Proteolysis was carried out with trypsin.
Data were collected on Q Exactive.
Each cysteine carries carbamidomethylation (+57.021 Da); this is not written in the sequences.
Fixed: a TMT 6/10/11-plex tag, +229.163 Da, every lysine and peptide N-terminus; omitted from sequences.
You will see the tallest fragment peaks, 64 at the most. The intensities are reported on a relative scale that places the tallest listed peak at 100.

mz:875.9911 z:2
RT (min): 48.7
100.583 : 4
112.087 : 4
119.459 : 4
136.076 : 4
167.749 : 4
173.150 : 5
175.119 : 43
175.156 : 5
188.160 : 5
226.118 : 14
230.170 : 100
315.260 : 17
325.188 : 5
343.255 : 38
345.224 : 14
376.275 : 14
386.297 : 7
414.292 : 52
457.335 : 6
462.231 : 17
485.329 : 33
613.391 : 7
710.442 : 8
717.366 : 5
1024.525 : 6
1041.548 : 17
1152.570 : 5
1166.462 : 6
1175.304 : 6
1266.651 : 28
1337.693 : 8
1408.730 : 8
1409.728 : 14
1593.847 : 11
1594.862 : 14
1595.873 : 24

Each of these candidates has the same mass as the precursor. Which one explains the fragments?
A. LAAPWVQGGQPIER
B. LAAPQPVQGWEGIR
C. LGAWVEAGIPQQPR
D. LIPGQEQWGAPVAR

Candidate B: LAAPQPVQGWEGIR.

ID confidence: very strong, 99%
Ion assignments:
ion	m/z
cleaved tag	230.170
b2	414.292
y1	175.119
b1	343.255
b3	485.329
y11	1266.651
y9	1041.548
a1	315.260
y3	345.224
y13 isotope	1409.728
int(PQ)	226.118
y13	1408.730
b5	710.442
y12	1337.693
a2	386.297
y9-NH3	1024.525
a3	457.335
y10-NH3	1152.570
int(QPV)	325.188
y6	717.366
Imm-R-NH3	112.087